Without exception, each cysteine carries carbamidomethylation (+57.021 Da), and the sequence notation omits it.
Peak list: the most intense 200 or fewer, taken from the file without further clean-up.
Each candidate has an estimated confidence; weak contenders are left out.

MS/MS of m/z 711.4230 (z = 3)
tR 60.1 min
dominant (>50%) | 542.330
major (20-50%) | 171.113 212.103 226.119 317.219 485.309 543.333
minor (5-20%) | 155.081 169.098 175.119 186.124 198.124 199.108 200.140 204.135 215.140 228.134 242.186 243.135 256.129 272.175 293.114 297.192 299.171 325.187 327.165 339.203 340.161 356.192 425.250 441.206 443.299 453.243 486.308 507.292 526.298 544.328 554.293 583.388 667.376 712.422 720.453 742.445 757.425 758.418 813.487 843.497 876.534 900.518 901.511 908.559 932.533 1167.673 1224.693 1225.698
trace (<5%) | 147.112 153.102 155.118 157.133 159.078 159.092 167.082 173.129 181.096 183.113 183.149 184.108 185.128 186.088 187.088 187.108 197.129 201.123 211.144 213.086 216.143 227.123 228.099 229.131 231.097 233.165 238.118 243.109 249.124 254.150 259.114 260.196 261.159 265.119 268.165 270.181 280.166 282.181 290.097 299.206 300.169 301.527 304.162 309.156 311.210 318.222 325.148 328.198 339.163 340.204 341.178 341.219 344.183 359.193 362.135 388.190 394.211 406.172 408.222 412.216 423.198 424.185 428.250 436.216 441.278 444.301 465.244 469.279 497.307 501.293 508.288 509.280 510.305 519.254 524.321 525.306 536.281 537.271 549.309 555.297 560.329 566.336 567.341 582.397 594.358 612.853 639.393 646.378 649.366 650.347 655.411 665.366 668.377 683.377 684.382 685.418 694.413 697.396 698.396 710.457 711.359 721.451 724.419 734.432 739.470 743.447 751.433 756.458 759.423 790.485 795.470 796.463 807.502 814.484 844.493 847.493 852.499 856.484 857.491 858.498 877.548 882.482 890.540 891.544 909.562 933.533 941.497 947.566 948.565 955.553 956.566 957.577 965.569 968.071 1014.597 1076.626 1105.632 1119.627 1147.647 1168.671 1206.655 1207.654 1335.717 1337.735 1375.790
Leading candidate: not identified
Precursor neutral mass: 2131.247 Da

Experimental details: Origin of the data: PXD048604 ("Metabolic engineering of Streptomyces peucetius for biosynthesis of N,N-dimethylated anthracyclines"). Organism(s): Streptomyces peucetius subsp. caesius. Protease for the digest: trypsin. The spectra come from Q Exactive HF, and fragmentation was by HCD.